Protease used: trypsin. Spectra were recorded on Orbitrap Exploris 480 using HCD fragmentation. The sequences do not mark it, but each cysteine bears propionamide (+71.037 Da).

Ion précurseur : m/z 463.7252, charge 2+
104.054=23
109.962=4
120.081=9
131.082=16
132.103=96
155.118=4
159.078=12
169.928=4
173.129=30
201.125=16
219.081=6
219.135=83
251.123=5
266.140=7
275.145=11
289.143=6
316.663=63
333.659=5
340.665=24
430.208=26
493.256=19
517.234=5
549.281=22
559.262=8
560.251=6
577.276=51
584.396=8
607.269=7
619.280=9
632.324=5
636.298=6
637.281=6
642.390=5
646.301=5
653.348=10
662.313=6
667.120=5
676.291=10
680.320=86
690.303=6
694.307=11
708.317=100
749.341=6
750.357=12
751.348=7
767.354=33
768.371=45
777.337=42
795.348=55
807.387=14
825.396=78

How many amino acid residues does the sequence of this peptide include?
It has 8 residues.

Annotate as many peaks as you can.
y1+ +L (132.10), y2+ +S (219.14), y5+ +RFM (653.35), y6+ +D (768.37), y7+ +G (825.40), b2+ +TG (159.08), b4+ +DR (430.21), b5+ +F (577.28), b5++ (289.14), b6+ +M (708.32), b7+ +S (795.35), y2-H2O+ (201.13), y6-NH3+ (751.35), y7-H2O+ (807.39), b5-H2O+ (559.26), b5-NH3+ (560.25), b6-H2O+ (690.30), b7-H2O+ (777.34), a2+ (131.08), a5+ (549.28), a6+ (680.32), a7+ (767.35), internal MS (219.08), immonium M (104.05), immonium F (120.08)

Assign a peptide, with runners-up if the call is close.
{"TGDRFMSL": "firm, 99%"}